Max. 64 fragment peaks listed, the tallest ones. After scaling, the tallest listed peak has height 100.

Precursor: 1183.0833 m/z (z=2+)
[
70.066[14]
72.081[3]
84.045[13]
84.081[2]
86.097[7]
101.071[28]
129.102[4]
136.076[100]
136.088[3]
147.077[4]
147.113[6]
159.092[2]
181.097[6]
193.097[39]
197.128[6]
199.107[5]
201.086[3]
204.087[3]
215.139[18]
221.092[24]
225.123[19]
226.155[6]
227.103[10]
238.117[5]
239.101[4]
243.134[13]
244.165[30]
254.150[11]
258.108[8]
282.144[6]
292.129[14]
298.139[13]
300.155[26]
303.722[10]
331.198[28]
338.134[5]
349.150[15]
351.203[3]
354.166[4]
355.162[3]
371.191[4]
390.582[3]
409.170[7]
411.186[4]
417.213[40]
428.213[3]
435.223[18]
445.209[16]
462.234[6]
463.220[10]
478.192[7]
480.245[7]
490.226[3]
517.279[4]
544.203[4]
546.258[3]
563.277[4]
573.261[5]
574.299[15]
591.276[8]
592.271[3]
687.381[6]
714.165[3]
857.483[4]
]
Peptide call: ELGYQPEAMDNFIGLLGWSPK (0.99)
Mods: none; Elemental formula: C109H161N25O32S; Theoretical neutral mass: 2364.1460 Da; Mass error: +2.5 ppm; Matched intensity: 77%; Backbone bonds with an ion: 11 of 20; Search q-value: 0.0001; Protein: Glutamate--tRNA ligase (gltX, A0ABM9N0E0); Residues: 277-297; Species: Fructobacillus tropaeoli; Precursor neutral mass: 2364.152 Da; Stretches of unproven order: E1-L2, P6-I13, G14-L15
Interpreted peaks: 70.066 -> Imm-P; 84.045 -> Imm-E-H2O; 84.081 -> Imm-K-NH3; 86.097 -> Imm-L/I; 101.071 -> Imm-Q; 129.102 -> y1-H2O; 136.076 -> Imm-Y; 147.113 -> y1; 159.092 -> Imm-W; 193.097 -> int GY-CO; 199.107 -> int PE-CO; 201.086 -> int EA; 215.139 -> a2; 221.092 -> int GY; 225.123 -> b2-H2O; 226.155 -> y2-H2O; 227.103 -> int PE; 243.134 -> b2; 244.165 -> y2; 282.144 -> b3-H2O; 292.129 -> int YQ; 298.139 -> int PEA; 300.155 -> b3; 331.198 -> y3; 349.150 -> int GYQ; 355.162 -> int QPE; 435.223 -> a4; 445.209 -> b4-H2O; 462.234 -> int LGYQ; 463.220 -> b4; 490.226 -> int DNFI; 517.279 -> y4; 544.203 -> int PEAMD; 573.261 -> b5-H2O; 574.299 -> y5; 591.276 -> b5; 687.381 -> y6; 857.483 -> y8

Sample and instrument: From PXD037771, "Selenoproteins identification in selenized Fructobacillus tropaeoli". Sample source (organism): Fructobacillus tropaeoli. Conditions of this sample: strain: CRL 2034; material: cell-free extract; medium: MRSf; time: 24 h growth; extract: size-exclusion chromatography selenium peak fraction, trypsin digest. Cleaved with trypsin. The instrument in this experiment was Q Exactive HF; ions were fragmented by HCD.